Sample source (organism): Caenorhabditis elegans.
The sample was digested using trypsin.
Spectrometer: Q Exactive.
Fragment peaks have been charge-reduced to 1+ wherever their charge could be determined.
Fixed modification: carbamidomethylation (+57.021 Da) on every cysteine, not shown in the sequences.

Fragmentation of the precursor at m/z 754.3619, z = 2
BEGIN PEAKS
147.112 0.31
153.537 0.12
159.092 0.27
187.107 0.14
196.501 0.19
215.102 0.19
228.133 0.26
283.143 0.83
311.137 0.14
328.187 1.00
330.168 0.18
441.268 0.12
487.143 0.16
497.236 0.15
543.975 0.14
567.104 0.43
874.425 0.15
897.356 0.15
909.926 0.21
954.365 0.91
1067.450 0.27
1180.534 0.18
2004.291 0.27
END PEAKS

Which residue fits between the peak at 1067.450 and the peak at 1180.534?
The residue mass of leucine or isoleucine (L/I) is 113.084, which matches the gap of 113.084.

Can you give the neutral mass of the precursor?
1506.709 Da, where the mass equals 2 times (m/z − 1.00728).

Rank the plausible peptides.
DVILLGDLCDSCK, probability 0.99

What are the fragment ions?
147.112 = y1+; 187.107 = a2+; 215.102 = b2+; 328.187 = b3+; 441.268 = b4+; 954.365 = y8+; 1067.450 = y9+; 1180.534 = y10+

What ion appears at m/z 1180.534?
The annotation at m/z 1180.534 is y10+, which stands for the last 10 residues (LLGDLCDSCK), charge 1+.

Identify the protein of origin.
DNA replication licensing factor MCM2 (mcm-2, Q9XXI9), residues 371 to 383.

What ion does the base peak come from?
The signal at m/z 328.187 corresponds to b3+, namely the first 3 residues (DVI), charge 1+.